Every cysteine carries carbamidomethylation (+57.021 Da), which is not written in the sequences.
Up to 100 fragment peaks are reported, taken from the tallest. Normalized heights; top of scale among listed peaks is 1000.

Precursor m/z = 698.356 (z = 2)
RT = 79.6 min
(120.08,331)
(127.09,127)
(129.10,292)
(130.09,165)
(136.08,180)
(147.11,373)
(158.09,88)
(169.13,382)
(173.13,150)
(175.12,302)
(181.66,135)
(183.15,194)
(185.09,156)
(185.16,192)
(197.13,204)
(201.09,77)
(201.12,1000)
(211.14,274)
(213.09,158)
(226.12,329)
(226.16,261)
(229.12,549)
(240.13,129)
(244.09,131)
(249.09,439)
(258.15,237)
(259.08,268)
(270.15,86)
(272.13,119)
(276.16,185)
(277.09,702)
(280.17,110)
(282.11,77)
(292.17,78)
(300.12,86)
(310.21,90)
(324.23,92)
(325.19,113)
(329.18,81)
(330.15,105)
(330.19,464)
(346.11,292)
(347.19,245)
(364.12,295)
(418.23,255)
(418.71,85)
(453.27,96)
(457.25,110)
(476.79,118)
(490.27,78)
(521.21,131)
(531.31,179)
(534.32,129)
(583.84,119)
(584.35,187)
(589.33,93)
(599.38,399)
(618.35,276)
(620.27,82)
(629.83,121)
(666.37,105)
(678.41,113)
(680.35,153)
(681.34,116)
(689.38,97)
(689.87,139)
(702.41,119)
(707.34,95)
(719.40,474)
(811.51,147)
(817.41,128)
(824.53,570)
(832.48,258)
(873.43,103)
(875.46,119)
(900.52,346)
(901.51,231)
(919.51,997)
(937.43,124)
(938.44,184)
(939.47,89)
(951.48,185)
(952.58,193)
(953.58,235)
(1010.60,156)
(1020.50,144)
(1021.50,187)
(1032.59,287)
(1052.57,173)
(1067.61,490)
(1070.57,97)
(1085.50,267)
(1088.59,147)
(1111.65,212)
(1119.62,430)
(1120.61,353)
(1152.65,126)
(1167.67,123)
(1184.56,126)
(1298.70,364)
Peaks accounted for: 129.10 is y1-H2O, 130.09 is y1-NH3, 147.11 is y1, 213.09 is b2-CH4SO, 249.09 is a2, 258.15 is y2-H2O, 259.08 is b2-H2O, 276.16 is y2, 277.09 is b2, 329.18 is y3-H2O, 346.11 is b3-H2O, 347.19 is y3, 364.12 is b3, 418.23 is y4, 531.31 is y5, 618.35 is y6, 719.40 is y7, 832.48 is y8, 919.51 is y9, 1032.59 is y10, 1119.62 is y11
First choice: M(ox)ESISLTSLAAEK
Reliability: firm
Calculated mass: 1394.6963 Da | Protein match: Conserved protein (Rv2619c, O06194) | Location: 1-13 | Protein's organism: Mycobacterium tuberculosis | Order taken from the database: M1-E2

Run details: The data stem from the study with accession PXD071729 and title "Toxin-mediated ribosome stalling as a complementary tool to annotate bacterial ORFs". Species: Mycobacterium tuberculosis H37Rv. Peptides were produced with trypsin as the protease. The experiment used Orbitrap Eclipse as its mass spectrometer.